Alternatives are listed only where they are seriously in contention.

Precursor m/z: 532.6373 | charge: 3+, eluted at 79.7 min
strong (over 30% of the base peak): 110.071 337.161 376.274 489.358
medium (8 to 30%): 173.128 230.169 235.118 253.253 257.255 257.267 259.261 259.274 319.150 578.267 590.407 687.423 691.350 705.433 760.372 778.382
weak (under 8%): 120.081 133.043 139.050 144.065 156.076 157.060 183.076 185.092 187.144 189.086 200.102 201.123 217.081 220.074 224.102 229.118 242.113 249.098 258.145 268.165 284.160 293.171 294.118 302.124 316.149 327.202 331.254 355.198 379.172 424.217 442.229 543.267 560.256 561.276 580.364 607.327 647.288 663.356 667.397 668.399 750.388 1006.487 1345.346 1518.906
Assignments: 376.274 [y1 +K[TMT6plex]], 489.358 [y2 +I], 590.407 [y3 +T], 705.433 [y4 +D], 200.102 [b2 +AQ], 337.161 [b3 +H], 578.267 [b6 +PSG], 691.350 [b7 +L], 778.382 [b8 +S], 1006.487 [b10 +ID], 687.423 [y4-H2O], 183.076 [b2-NH3], 319.150 [b3-H2O], 560.256 [b6-H2O], 760.372 [b8-H2O], 663.356 [a7], 750.388 [a8], 173.128 [internal LS-CO], 185.092 [internal PS], 189.086 [internal DT-CO], 201.123 [internal LS], 217.081 [internal DT], 224.102 [internal PSG-H2O], 229.118 [internal ID], 235.118 [internal HP], 242.113 [internal PSG], 258.145 [internal SGL], 316.149 [internal SID], 355.198 [internal PSGL], 379.172 [internal HPSG], 442.229 [internal PSGLS], 110.071 [H immonium], 230.169 [whole tag]
Peptide: AQHPSGLSIDTIK[TMT6plex]
Confidence in the match: 0.99
Modifications: a TMT 6/10/11-plex tag on K13; Monoisotopic mass: 1594.8882 Da; Error: +1.2 ppm; Bond coverage: 9 of 12; Protein's organism: Mytilus galloprovincialis

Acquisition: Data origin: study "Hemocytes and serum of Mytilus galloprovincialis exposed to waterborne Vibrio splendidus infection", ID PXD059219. Material from Mytilus galloprovincialis was analysed. Enzymatic digestion was performed using trypsin. Instrument of acquisition: LTQ Orbitrap Elite.